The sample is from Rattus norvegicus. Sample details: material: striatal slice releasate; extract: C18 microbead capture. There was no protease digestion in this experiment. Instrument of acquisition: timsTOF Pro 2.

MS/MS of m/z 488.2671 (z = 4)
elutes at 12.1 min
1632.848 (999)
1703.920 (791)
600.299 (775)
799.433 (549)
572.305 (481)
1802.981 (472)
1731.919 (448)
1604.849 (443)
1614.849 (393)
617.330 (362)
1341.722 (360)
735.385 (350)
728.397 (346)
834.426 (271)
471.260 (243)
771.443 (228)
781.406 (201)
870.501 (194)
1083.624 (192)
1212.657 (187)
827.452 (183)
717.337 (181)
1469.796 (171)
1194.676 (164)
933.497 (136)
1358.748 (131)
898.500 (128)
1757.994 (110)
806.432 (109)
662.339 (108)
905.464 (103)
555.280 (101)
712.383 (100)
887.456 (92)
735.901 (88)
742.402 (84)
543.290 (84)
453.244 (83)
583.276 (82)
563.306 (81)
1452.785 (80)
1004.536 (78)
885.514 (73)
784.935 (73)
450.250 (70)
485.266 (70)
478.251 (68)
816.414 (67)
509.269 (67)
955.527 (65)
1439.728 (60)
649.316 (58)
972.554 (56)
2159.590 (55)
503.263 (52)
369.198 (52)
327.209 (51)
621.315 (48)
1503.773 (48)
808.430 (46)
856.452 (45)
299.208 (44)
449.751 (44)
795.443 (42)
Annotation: 1632.848 [b15+] | 1703.920 [a16+] | 600.299 [b6+] | 799.433 [b8+] | 572.305 [a6+] | 1731.919 [b16+] | 1604.849 [a15+] | 1614.849 [b15-H2O+] | 1341.722 [b13+] | 735.385 [b14++] | 728.397 [b7+] | 471.260 [b5+] | 771.443 [a8+] | 781.406 [b8-H2O+] | 870.501 [a9+] | 1083.624 [b11+] | 1212.657 [b12+] | 1469.796 [b14+] | 898.500 [b9+] | 662.339 [b13-H2O++] | 453.244 [b5-H2O+] | 583.276 [b6-NH3+] | 1452.785 [b14-NH3+] | 478.251 [b10++] | 955.527 [b10+] | 327.209 [b3+] | 808.430 [b15-NH3++] | 299.208 [a3+] | 449.751 [b9++]
ID: RGLSGEKAVGKEEKYVVT
Confidence: very strong, 99%
Bonds covered: 13 of 17
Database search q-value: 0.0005
Neutral mass: 1949.039 Da